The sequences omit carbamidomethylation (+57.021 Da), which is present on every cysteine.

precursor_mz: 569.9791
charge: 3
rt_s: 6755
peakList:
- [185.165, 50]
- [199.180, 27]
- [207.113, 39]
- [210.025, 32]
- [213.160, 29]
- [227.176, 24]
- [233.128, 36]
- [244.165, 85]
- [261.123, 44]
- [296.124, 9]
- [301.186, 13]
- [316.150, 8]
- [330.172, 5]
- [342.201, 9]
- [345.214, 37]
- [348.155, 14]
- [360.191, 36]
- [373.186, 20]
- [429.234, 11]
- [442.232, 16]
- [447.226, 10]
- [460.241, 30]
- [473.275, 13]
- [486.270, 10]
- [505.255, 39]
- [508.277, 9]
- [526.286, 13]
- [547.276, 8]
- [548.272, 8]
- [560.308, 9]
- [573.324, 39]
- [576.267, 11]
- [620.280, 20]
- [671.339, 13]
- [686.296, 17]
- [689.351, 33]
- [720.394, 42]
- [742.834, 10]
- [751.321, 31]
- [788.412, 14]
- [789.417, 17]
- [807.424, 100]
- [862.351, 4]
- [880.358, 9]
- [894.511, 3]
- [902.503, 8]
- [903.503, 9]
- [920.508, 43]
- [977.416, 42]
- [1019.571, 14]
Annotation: y2+ 244.165, y3+ 345.214, y4+ 460.241, y5+ 573.324, y6+ 720.394, y7+ 807.424, y8+ 920.508, y9+ 1019.571, b2+ 213.160, b3+ 342.201, b4+ 429.234, b5+ 526.286, b6+ 689.351, b7+ 788.412, y4-H2O+ 442.232, y7-H2O+ 789.417, y8-H2O+ 902.503, b5-H2O+ 508.277, b6-H2O+ 671.339, a2+ 185.165, int PY-CO 233.128, int PY 261.123, int VES 316.150, int SPY 348.155, int PYV 360.191, int SPYV 447.226, int PYVL 473.275, int PYVLS 560.308
Interpretation: IVESPYVLSFIDTPK
Match probability: 0.99
Alternatives: none found
Mods: none
Mass error: +1.4 ppm
Explained intensity: 67%
Bond coverage: 12 of 14
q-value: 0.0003
Protein match: Venom factor isoform X1 (LOC106592053, A0ABM3DZ83)
Position in protein: 387-401
Observed mass: 1706.915 Da
Stretches of unproven order: I1-V2, P14-K15

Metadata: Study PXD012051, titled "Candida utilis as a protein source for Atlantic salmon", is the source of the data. The sample was prepared from Salmo salar. Sample details: material: blood plasma. The digesting enzyme was trypsin. Acquisition was done on Q Exactive.